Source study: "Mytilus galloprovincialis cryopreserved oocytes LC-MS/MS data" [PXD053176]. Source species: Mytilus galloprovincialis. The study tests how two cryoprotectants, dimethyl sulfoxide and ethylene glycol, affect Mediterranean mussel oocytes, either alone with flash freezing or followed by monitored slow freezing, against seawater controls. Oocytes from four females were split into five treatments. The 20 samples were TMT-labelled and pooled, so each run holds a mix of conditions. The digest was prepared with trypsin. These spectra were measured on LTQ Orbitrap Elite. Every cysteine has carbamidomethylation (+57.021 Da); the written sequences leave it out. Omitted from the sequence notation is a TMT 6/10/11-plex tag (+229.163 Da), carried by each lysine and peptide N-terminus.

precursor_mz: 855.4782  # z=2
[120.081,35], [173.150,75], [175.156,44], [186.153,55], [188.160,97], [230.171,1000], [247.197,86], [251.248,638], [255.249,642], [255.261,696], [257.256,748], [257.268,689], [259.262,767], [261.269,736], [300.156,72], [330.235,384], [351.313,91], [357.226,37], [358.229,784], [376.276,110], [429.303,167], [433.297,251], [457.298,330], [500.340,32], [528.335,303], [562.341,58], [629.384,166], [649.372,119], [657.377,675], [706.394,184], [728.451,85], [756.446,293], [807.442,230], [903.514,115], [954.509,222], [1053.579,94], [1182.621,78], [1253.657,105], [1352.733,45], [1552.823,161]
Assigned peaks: [(230.171, "intact tag"), (358.229, "b1"), (657.377, "b4"), (330.235, "a1"), (457.298, "b2"), (528.335, "b3"), (756.446, "b5"), (433.297, "y2"), (807.442, "y6"), (954.509, "y7"), (706.394, "y5"), (429.303, "a2"), (629.384, "a4"), (649.372, "y4"), (903.514, "b6"), (376.276, "y1"), (1253.657, "y10"), (1053.579, "y8"), (728.451, "a5"), (1182.621, "y9"), (300.156, "internal-VAE"), (562.341, "y3"), (1352.733, "y11"), (120.081, "F immonium"), (500.340, "a3")]
Peptide: QVAEVFTGSEGK
Match confidence: 0.99
Calculated monoisotopic mass: 1708.9401 Da
Precursor mass error: +1.0 ppm
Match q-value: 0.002
Observed mass: 1708.942 Da
Residues the ladder does not order: none